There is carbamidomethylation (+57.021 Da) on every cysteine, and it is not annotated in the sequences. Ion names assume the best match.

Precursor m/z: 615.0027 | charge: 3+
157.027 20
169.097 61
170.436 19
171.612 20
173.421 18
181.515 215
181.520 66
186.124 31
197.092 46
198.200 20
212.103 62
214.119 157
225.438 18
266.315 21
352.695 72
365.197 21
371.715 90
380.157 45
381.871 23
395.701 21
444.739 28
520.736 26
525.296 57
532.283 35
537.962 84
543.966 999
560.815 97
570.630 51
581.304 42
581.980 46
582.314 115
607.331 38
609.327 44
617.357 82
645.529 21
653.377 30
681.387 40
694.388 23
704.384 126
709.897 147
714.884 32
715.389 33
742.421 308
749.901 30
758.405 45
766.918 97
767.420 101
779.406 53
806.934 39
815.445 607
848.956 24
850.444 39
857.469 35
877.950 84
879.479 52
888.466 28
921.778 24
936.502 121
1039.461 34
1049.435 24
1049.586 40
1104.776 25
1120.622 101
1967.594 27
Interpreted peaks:
y6 532.283
y8 +PL 742.421
y8^2 371.715
y9 +H 879.479
y10 +G 936.502
y11 +L 1049.586
y11^2 525.296
y12 +A 1120.622
y12^2 560.815
y13^2 +I 617.357
y15^2 +GA 681.387
y16^2 +G 709.897
y17^2 +N 766.918
y18^2 +P 815.445
y18^3 543.966
y19^3 +N 581.980
b2 +VN 214.119
y17-NH3^2 758.405
y18-NH3^2 806.934
b2-NH3 197.092
a2 186.124
precursor-NH3^3 609.327
internal NP 212.103
y17^2 13C 767.420
Candidates, best first: {"VNPNGGAIALGHPLGATGAR": 0.99}
PTMs: none
Calculated monoisotopic mass: 1841.9860 Da
Precursor error: +0.1 ppm
Matched intensity: 66%
Cleavages seen: 12 of 19
Organism: Chlamydomonas reinhardtii
Measured neutral mass: 1841.986 Da

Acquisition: The analysed material came from Chlamydomonas reinhardtii. The sample: strain: CC-4422 (dhc1b-3, mt+); genotype: dhc1b-3 temperature-sensitive dynein-2 heavy chain mutant; material: cilia; treatment: 34 °C for 10 hours, in situ DSSO cross-linking; medium: Tris-acetate-phosphate (TAP); extract: DSSO cross-linked peptides, size exclusion chromatography fraction; fraction: SEC C4. Proteolysis was carried out with trypsin. The measurements were made on Orbitrap Eclipse.